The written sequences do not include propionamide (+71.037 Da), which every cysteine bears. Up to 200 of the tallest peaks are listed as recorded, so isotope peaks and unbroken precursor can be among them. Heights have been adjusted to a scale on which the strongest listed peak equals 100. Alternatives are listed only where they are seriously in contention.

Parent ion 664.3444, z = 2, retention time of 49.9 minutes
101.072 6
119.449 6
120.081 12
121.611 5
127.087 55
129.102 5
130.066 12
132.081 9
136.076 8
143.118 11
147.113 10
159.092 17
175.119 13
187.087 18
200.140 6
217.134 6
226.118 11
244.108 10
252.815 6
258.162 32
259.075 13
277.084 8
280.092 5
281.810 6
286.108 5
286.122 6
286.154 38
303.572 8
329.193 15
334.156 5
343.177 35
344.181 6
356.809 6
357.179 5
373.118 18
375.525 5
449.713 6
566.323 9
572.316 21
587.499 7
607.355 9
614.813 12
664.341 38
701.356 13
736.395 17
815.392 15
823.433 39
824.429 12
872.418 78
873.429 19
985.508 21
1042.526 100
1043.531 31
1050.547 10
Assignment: VWGLGNESGVGPR, 0.99
Share of listed intensity explained: 57%
Cleavages seen: 9 of 12
Observed mass: 1326.674 Da
Ions assigned: 159.092 [immonium W], 175.119 [y1], 244.108 [internal WG], 258.162 [a2], 286.154 [b2], 329.193 [y3], 343.177 [b3], 344.181 [b3 isotope], 572.316 [y6], 614.813 [y12 2+], 664.341 [precursor 2+], 701.356 [y7], 815.392 [y8], 872.418 [y9], 873.429 [y9 isotope], 985.508 [y10], 1042.526 [y11], 1043.531 [y11 isotope]

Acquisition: The sample derives from Bos taurus. Recorded for this sample: strain: German Holstein; material: kidney cortex and medulla; medium: total mixed ration, 15% crude protein. The proteins had been digested by trypsin. The instrument used was Q Exactive HF.